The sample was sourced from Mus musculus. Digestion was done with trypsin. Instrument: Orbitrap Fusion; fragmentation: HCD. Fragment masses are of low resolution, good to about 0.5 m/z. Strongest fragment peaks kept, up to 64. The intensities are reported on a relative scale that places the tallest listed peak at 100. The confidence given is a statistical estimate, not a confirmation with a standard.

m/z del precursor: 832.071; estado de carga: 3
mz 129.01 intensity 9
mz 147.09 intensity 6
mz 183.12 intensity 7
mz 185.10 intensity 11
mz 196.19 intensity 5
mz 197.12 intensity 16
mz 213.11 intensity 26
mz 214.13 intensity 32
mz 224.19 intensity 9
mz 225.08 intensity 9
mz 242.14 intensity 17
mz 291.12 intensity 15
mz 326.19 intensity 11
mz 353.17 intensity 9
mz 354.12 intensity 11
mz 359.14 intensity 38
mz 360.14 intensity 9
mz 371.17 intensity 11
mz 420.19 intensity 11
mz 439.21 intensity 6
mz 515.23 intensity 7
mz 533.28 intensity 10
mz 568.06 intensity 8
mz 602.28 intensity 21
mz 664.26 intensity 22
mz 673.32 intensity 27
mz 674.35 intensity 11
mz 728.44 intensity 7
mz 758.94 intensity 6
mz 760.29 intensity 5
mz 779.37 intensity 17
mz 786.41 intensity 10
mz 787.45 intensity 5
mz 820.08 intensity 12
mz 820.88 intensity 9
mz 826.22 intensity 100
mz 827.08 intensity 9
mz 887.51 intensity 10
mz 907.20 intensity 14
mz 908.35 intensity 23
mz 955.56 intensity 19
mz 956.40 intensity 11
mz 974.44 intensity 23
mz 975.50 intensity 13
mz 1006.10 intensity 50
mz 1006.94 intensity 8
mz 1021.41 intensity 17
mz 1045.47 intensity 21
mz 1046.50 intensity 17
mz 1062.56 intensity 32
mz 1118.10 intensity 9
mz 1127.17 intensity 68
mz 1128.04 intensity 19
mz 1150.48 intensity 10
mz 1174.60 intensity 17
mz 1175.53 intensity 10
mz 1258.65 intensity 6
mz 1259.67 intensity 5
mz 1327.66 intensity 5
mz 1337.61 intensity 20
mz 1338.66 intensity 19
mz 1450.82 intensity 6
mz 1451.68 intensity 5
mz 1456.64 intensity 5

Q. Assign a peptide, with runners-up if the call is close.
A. QLEITGRTTTNEELEDMLESGK - 99%

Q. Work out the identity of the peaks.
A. 147.09 y1, 291.12 y3, 420.19 y4, 533.28 y5, 664.26 y6, 779.37 y7, 908.35 y8, 1021.41 y9, 1150.48 y10, 955.56 y17 2+, 1006.10 y18 2+, 1062.56 y19 2+, 1127.17 y20 2+, 242.14 b2, 371.17 b3, 673.32 b12 2+, 129.01 y1-H2O, 515.23 y5-H2O, 1118.10 y20-H2O 2+, 224.19 b2-H2O, 225.08 b2-NH3, 353.17 b3-H2O, 354.12 b3-NH3, 1327.66 b12-NH3, 1456.64 b13-NH3, 728.44 b13-H2O 2+, 214.13 a2, 1174.60 b21 2+ or y21-H2O 2+, 826.22 precursor-H2O 3+

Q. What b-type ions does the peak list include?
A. b2, b3 and b12.